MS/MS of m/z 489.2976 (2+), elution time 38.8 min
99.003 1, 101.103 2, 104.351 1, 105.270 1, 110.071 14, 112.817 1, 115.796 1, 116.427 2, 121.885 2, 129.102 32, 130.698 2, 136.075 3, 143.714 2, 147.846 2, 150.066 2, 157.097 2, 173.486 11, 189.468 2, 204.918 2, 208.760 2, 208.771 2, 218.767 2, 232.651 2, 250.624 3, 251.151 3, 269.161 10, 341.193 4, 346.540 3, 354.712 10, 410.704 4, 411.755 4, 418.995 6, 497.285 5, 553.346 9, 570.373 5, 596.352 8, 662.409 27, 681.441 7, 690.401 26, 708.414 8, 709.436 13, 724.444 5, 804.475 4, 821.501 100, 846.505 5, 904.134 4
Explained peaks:
H immonium: 110.07
a2: 129.10
b2: 157.10
y2-18: 251.15
y2: 269.16
internal PSR: 341.19
b5: 497.29
internal PSRVI: 553.35
b6: 596.35
a7: 681.44
internal PSRVIH: 690.40
b7: 709.44
y6: 724.44
y7-17: 804.48
y7: 821.50
b8: 846.51
Peptide call: GVPSRVIHI (0.99)
Formula: C44H76N14O11
Mass error: -1.2 ppm
Share of listed intensity explained: 67%
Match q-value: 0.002
Protein: Polypyrimidine tract-binding protein 1 (PTBP1, P26599)
Location: 55-63
Species: Homo sapiens
Measured neutral mass: 976.581 Da

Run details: The sample analysed here came from Homo sapiens. Recorded for this sample: run type: fraction series; strain: SK-N-MC expressing HLA-A*02:01; material: cells; health: Ewing sarcoma; treatment: untreated; extract: HLA class I peptides (bb7.2 immunoprecipitation); fraction: 8. There was no protease digestion in this experiment. The spectra were recorded on Orbitrap Fusion.